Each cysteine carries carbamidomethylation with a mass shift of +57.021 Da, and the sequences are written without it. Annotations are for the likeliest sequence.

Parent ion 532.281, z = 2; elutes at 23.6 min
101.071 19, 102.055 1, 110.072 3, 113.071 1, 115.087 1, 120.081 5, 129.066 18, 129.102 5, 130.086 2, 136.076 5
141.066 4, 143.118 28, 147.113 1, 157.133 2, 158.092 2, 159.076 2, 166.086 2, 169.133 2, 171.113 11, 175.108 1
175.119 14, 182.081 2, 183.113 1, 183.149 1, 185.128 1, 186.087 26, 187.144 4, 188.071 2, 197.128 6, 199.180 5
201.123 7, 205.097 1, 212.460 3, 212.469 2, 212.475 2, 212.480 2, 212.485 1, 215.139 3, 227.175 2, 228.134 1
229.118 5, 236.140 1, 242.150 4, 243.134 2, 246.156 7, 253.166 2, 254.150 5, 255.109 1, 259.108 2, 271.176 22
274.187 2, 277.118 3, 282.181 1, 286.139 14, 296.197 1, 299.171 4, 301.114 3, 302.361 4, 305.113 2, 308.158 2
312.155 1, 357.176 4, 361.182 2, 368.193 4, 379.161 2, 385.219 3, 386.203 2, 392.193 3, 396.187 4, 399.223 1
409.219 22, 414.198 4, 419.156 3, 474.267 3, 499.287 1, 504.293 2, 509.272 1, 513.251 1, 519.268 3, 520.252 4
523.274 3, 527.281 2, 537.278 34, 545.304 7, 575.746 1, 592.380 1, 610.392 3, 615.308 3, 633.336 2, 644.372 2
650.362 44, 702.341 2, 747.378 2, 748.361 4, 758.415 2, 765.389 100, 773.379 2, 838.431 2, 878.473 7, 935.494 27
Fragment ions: 175.119 y1 | 246.156 y2 | 409.219 y3 | 537.278 y4 | 650.362 y5 | 765.389 y6 | 878.473 y7 | 935.494 y8 | 129.066 b2 | 186.087 b3 | 299.171 b4 | 414.198 b5 | 527.281 b6 | 392.193 y3-NH3 | 519.268 y4-H2O | 520.252 y4-NH3 | 633.336 y5-NH3 | 747.378 y6-H2O | 748.361 y6-NH3 | 396.187 b5-H2O | 509.272 b6-H2O | 101.071 a2 | 158.092 a3 | 271.176 a4 | 386.203 a5 | 499.287 a6 | 523.274 parent-H2O++ | 143.118 int GL-CO | 171.113 int GL | 201.123 int LD-CO | 229.118 int LD | 242.150 int LQ | 286.139 int GLD | 357.176 int DLQ | 399.223 int GLDL | 136.076 Y immonium
Peptide call: GAGLDLQYAR
How sure: firm
Modifications: none
Elemental formula: C46H74N14O15
Calculated mass: 1062.5458 Da
Share of listed intensity explained: 75%
Measured neutral mass: 1062.547 Da
Specificity: one end was not made by the enzyme
Residues the ladder does not order: G1-A2

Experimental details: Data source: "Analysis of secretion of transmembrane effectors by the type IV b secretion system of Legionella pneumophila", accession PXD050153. Organism(s): Legionella pneumophila. Digest: trypsin. Tandem mass spectra were obtained on Q Exactive by means of HCD fragmentation.